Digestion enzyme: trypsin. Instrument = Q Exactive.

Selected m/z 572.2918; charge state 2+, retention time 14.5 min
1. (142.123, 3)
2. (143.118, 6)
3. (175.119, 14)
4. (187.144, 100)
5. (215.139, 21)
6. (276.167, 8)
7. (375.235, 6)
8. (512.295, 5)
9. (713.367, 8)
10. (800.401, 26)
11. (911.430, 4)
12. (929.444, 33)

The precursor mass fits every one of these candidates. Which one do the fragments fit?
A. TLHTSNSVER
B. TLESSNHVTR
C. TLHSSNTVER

The answer is B. Ion types: b and y; matched: 3 for A, 8 for B and 3 for C.

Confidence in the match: 99%
Peak identities: 175.119 (y1); 187.144 (a2); 215.139 (b2); 276.167 (y2); 375.235 (y3); 512.295 (y4); 713.367 (y6); 800.401 (y7); 911.430 (y8-H2O); 929.444 (y8)